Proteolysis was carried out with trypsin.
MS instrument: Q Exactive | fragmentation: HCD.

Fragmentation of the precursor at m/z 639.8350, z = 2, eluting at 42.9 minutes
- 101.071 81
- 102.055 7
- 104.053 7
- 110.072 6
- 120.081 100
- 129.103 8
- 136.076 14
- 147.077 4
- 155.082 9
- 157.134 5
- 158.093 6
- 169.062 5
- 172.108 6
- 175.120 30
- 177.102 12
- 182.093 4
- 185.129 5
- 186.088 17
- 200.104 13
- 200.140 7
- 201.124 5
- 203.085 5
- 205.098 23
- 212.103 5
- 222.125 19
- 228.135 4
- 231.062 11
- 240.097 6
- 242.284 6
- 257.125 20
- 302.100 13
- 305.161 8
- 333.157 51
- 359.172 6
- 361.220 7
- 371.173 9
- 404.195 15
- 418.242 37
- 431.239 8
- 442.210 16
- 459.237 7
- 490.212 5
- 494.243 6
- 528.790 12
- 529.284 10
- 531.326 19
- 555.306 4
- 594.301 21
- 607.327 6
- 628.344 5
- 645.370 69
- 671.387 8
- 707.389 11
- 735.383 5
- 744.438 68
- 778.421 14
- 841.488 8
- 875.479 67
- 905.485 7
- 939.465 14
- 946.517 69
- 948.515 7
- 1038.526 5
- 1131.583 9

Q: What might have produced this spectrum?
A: FGQAMVNLGSVR
Reliability: near certain, 99%

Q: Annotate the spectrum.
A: imm F at 120.081 | imm Q at 101.071 | y9 at 946.517 | y6 at 645.370 | y7 at 744.438 | y8 at 875.479 | b3 at 333.157 | y4 at 418.242 | y1 at 175.120 | b2 at 205.098 | GQA internal at 257.125 | y5 at 531.326 | GQ internal at 186.088 | b4 at 404.195 | QA internal at 200.104 | a2 at 177.102 | y10-H2O++ at 528.790 | y10-NH3++ at 529.284 | a3 at 305.161 | imm M at 104.053 | y3 at 361.220 | NL-CO internal at 200.140 | QA-CO internal at 172.108 | y1-NH3 at 158.093 | AM internal at 203.085 | y6-NH3 at 628.344 | NL internal at 228.135